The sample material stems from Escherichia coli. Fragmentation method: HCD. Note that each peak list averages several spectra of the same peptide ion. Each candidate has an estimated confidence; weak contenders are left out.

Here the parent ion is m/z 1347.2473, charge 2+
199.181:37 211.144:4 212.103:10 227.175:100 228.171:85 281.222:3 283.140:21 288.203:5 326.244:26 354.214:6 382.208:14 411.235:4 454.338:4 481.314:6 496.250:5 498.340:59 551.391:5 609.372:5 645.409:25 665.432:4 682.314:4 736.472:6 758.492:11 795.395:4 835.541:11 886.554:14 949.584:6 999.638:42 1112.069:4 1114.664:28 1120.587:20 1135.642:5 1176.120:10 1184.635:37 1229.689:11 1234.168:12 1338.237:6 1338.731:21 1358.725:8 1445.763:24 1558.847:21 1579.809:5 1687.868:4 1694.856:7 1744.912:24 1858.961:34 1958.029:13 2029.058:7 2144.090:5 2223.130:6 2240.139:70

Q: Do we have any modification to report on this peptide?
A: Negative.

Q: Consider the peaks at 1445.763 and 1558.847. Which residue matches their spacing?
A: Gap: 113.084 | Match: leucine or isoleucine (L/I) | Residue mass: 113.084

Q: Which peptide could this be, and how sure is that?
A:
  LIVKPNAVNGELSEDDIQLFPLLR (prob. 99%)

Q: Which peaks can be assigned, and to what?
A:
199.181  a2
211.144  int PL
212.103  int PN
227.175  b2
228.171  int VK
283.140  int PNA
288.203  y2
326.244  b3
382.208  int PNAV
411.235  int KPNA
454.338  b4
481.314  y4-NH3
496.250  int PNAVN
498.340  y4
551.391  b5
645.409  y5
665.432  b6
736.472  b7
758.492  y6
835.541  b8
886.554  y7
949.584  b9
999.638  y8
1112.069  y20-NH3^2+
1114.664  y9
1120.587  y20^2+
1135.642  b11
1176.120  y21-NH3^2+
1184.635  y21^2+
1229.689  y10
1234.168  y22^2+
1338.237  precursor-H2O^2+
1338.731  precursor-NH3^2+
1358.725  y11
1445.763  y12
1558.847  y13
1694.856  b16
1744.912  y15
1858.961  y16
1958.029  y17
2029.058  y18
2223.130  y20-NH3
2240.139  y20

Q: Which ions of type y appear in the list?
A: y2, y4, y5, y6, y7, y8, y9, y10, y11, y12, y13, y15, y16, y17, y18, y20, y21 and y22.